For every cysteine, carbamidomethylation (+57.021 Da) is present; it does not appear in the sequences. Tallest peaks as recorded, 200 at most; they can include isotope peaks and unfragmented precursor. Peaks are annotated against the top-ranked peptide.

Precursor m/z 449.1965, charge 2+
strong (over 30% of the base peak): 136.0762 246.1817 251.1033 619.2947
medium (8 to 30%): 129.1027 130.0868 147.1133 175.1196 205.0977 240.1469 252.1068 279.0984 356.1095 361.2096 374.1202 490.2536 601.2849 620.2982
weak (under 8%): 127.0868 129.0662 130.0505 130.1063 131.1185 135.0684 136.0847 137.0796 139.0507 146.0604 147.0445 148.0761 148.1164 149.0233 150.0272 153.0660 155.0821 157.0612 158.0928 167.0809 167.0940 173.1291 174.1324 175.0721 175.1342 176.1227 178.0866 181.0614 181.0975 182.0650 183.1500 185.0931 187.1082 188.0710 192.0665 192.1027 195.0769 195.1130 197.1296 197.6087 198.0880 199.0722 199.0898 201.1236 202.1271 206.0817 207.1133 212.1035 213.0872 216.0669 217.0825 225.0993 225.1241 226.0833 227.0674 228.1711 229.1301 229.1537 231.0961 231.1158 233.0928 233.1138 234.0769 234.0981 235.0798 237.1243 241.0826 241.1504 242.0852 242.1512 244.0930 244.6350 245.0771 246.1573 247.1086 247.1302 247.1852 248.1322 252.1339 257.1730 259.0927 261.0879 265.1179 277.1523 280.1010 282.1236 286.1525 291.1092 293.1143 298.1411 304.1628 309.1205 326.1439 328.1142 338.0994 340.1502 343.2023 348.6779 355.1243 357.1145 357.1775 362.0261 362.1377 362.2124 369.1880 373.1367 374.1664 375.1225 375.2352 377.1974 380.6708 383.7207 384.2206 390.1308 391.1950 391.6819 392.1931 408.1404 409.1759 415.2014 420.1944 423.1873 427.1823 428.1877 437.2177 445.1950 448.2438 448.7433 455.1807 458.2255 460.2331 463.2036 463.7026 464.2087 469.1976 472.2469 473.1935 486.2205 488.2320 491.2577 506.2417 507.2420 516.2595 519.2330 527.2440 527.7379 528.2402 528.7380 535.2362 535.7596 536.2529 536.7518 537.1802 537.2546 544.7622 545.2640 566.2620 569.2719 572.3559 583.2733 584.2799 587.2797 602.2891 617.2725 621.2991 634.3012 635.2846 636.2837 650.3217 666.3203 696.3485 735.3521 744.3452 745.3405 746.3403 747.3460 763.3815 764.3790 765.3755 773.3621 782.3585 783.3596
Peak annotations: 147.1133 y1, 246.1817 y2, 361.2096 y3, 490.2536 y4, 619.2947 y5, 782.3585 y6, 391.6819 y6++, 279.0984 b2, 408.1404 b3, 537.1802 b4, 129.1027 y1-H2O, 130.0868 y1-NH3, 228.1711 y2-H2O, 229.1537 y2-NH3, 343.2023 y3-H2O, 601.2849 y5-H2O, 261.0879 b2-H2O, 390.1308 b3-H2O, 251.1033 a2, 217.0825 int(ED-CO), 227.0674 int(ED-H2O), 231.0961 int(EE-CO), 241.0826 int(EE-H2O), 245.0771 int(ED), 259.0927 int(EE), 265.1179 int(YE-CO), 293.1143 int(YE), 356.1095 int(EED-H2O), 374.1202 int(EED), 136.0762 immonium Y, 130.1063 y1-H2O isotope, 137.0796 immonium Y isotope, 148.1164 y1 isotope, 242.0852 int(EE-H2O) isotope, 247.1852 y2 isotope, 252.1068 a2 isotope, 280.1010 b2 isotope, 357.1145 int(EED-H2O) isotope, 362.2124 y3 isotope, 375.1225 int(EED) isotope, 491.2577 y4 isotope, 602.2891 y5-H2O isotope, 620.2982 y5 isotope, 621.2991 y5 2nd isotope, 783.3596 y6 isotope
Leading candidate: N(deam)YEEDVK
How sure: 99%
Modified residues: deamidation on N1
Monoisotopic mass: 896.3763 Da
Precursor mass error: +2.3 ppm
Intensity explained: 63%
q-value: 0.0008
From protein: Phakinin (BFSP2, Q13515)
Location: 240-246
Organism: Homo sapiens
Order taken from the database: none

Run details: Origin (species): Homo sapiens. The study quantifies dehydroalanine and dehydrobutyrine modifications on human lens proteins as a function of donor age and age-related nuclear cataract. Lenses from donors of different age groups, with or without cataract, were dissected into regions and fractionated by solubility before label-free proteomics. Conditions of this sample: material: lens fiber cells; extract: urea-insoluble fraction. Proteolysis was carried out with trypsin. Instrument: Q Exactive, HCD.